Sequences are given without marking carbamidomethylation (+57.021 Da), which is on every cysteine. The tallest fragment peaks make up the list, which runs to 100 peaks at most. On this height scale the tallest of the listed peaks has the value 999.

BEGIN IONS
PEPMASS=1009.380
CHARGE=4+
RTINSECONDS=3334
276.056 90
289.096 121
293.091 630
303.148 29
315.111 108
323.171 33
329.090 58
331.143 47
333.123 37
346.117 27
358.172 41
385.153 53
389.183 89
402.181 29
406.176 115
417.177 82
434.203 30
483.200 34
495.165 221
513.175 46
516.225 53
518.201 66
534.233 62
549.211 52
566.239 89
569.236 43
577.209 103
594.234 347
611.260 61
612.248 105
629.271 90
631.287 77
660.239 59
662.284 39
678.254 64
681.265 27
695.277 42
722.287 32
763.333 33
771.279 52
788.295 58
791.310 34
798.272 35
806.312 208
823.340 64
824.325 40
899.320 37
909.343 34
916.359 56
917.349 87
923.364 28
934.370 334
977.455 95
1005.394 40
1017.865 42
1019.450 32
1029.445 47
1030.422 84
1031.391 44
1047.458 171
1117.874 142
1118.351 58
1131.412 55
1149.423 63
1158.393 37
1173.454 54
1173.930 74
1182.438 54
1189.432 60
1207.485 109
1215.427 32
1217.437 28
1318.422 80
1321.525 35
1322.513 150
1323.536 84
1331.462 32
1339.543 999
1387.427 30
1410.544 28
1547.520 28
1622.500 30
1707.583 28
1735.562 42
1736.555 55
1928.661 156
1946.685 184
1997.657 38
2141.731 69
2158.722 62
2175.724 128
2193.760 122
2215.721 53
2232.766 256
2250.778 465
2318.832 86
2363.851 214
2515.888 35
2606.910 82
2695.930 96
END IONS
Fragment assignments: y_2 = 293.091 | y_3 = 406.176 | y_4 = 534.233 | y_5 = 662.284 | y_6 = 763.333 | y_7 = 923.364 | y_11 = 1339.543 | b_2 = 289.096 | b_3 = 346.117 | b_6 = 629.271 | b_11 = 1149.423 | b_16++ = 909.343 | b_17 = 1946.685 | b_19 = 2193.760 | b_20 = 2250.778 | b_21 = 2363.851 | b_21++ = 1182.438 | b_24 = 2695.930 | y_4-H2O = 516.225 | y_11-H2O = 1321.525 | y_11-NH3 = 1322.513 | b_3-NH3 = 329.090 | b_5-NH3 = 513.175 | b_6-H2O = 611.260 | b_6-NH3 = 612.248 | b_7-H2O = 771.279 | b_11-H2O = 1131.412 | b_17-H2O = 1928.661 | b_19-H2O = 2175.724 | b_20-H2O = 2232.766 | b_21-NH3++ = 1173.930 | b_23-H2O = 2606.910 | int. CGP = 315.111 | int. CGI = 331.143 | int. CTA = 333.123 | int. TQQ = 358.172 | int. QLC = 402.181 | int. PDGF = 417.177 | int. CTQQ = 518.201 | int. PDGFC = 577.209 | int. PDGFCT = 678.254
Best hit: QCGPSVCSGDTPHCCNESCGICTAPDGFCTQQLCN [high]
Matched intensity: 56% | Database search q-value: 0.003 | From protein: Uncharacterized protein (SMACR_01548, A0A8S9A1K7) | Position in protein: 140-174

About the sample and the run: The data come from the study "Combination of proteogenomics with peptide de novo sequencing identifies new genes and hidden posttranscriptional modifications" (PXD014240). Origin (species): Sordaria macrospora. Recorded for this sample: strain: R19027 (wild type); genotype: wild type; genome: PRJNA391581; material: mycelium; time: 7 days; medium: BMM liquid medium; method: trypsin digestion, pH 8. Digest: trypsin.